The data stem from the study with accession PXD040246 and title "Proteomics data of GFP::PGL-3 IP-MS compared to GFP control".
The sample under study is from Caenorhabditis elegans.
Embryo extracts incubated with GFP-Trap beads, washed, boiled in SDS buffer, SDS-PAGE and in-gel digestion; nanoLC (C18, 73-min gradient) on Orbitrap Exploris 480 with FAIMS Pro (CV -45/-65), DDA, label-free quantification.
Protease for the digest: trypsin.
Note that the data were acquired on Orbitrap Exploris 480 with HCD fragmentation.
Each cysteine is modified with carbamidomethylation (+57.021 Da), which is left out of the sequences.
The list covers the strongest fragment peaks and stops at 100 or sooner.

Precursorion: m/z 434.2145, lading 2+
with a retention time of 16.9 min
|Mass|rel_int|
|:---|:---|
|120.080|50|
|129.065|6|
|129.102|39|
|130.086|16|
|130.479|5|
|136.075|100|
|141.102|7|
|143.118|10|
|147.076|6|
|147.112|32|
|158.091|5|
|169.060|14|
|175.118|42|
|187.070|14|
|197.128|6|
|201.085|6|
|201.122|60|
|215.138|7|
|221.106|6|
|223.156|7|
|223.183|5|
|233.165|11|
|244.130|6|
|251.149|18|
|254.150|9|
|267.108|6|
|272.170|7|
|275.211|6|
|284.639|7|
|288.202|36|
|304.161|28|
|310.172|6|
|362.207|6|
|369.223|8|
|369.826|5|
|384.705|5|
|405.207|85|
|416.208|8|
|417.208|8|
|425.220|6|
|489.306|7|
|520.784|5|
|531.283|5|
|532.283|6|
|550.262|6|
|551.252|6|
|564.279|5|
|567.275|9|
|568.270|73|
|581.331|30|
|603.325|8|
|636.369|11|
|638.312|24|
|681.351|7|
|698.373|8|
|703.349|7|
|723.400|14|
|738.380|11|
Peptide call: EGLYTER
How sure: firm, 99%
Modifications: none
Elemental formula: C37H58N10O14
Calculated monoisotopic mass: 866.4134 Da
Error: +1.2 ppm
Share of listed intensity explained: 41%
Cleavages seen: 6 of 6
Precursor neutral mass: 866.414 Da
Order not shown by the fragments: none
Peak annotations:
136.075 → imm(Y)
158.091 → y1-NH3
169.060 → b2-H2O
175.118 → y1
187.070 → b2
284.639 → y4^2
304.161 → y2
405.207 → y3
550.262 → y4-H2O
568.270 → y4
681.351 → y5
738.380 → y6